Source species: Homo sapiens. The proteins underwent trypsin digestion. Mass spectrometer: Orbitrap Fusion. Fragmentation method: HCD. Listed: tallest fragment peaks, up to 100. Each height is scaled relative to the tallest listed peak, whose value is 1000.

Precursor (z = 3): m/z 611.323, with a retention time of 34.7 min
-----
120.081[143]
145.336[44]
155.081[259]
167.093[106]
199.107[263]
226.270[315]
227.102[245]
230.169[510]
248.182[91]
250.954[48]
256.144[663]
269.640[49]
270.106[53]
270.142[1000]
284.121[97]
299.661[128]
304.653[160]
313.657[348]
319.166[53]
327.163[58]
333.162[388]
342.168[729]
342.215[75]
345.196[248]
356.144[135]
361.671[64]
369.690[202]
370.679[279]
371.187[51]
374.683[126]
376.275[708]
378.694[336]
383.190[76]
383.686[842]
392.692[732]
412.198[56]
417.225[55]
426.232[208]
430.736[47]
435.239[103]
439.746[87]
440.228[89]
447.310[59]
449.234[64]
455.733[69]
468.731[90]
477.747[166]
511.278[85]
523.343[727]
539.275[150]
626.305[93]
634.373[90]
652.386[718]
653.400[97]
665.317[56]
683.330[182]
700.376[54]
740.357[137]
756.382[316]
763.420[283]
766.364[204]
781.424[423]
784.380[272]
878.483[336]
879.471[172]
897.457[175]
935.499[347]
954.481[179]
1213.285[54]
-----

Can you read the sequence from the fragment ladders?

The precursor appears at m/z 611.323 with charge 3+; its neutral mass is 1830.947 Da.

y series (read from the C-terminus; start 19.018, water plus a proton):
y1 376.275: +357.257 = K(+229.16)
y2 523.343: +147.068 = F
y3 652.386: +129.043 = E
y4 781.424: +129.038 = E
y5 878.483: +97.059 = P
y6 935.499: +57.016 = G
MH+ exceeds the last y ion by 896.46, corresponding to residues left unassigned

b series from the N-terminal end, starting value H+ (1.007):
b1 345.196: +344.189 = D with the terminal +229.16
b2 539.275: +194.079 = H(+57.02)
b3 626.305: +87.030 = S
b4 683.330: +57.025 = G
b5 784.380: +101.050 = T
b6 897.457: +113.077 = L/I
b7 954.481: +57.024 = G

Peptide: [TMT6plex]-DH[Carbamidomethyl]SGTLGPEEFK[TMT6plex] | calculated mass: 1830.952 Da. The ladders do not distinguish L from I.

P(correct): 90%
Peak assignments:
F immonium: 120.081
internal-GP: 155.081
internal-PE-28: 199.107
internal-PE: 227.102
whole tag: 230.169
b2^2+: 270.142
internal-GPE: 284.121
b3-18^2+: 304.653
b3^2+: 313.657
b4-18^2+: 333.162
b4^2+: 342.168
b1: 345.196
internal-PEE: 356.144
y1: 376.275
b5-18^2+: 383.686
b5^2+: 392.692
y5-18^2+: 430.736
y5^2+: 439.746
b6-18^2+: 440.228
b6^2+: 449.234
b7^2+: 477.747
a2: 511.278
y2: 523.343
b2: 539.275
b3: 626.305
y3-18: 634.373
y3: 652.386
b4-18: 665.317
b4: 683.330
a5: 756.382
y4-18: 763.420
b5-18: 766.364
y4: 781.424
b5: 784.380
y5: 878.483
b6: 897.457
y6: 935.499
b7: 954.481